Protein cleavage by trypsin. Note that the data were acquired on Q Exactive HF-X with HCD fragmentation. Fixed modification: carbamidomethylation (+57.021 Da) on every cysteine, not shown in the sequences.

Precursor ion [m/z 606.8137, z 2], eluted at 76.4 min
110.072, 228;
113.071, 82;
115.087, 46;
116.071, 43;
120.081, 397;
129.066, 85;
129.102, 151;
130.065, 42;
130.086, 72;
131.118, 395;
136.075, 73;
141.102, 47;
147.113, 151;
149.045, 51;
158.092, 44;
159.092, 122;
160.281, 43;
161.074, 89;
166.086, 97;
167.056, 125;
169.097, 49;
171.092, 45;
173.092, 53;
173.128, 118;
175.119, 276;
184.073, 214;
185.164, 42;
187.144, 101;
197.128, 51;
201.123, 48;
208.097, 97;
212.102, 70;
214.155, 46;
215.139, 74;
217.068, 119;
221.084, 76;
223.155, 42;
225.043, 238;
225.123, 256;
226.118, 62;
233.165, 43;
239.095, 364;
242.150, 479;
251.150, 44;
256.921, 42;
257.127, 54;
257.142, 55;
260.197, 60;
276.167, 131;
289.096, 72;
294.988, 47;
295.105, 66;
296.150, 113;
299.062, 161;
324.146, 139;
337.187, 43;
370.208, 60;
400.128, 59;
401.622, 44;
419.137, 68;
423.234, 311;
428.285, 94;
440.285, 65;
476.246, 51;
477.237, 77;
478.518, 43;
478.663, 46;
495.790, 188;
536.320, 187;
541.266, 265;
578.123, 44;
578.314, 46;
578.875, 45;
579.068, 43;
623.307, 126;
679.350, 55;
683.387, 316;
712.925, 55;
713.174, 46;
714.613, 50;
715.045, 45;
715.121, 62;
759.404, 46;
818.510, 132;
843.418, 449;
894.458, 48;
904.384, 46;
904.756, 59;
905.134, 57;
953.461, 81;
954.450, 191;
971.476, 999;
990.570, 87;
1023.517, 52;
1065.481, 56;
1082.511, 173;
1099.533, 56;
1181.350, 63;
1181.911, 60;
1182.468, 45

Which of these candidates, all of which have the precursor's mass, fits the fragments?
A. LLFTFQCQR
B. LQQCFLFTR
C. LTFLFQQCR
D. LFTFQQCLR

B: LQQCFLFTR.

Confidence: 0.99
Identified fragments: 175.119 y1, 276.167 y2, 423.234 y3, 536.320 y4, 683.387 y5, 843.418 y6, 971.476 y7, 1099.533 y8, 242.150 b2, 370.208 b3, 158.092 y1-NH3, 953.461 y7-H2O, 954.450 y7-NH3, 477.237 y7-H2O++, 1082.511 y8-NH3, 541.266 y8-H2O++, 225.123 b2-NH3, 214.155 a2, 257.127 QQ internal, 289.096 QC internal, 120.081 imm F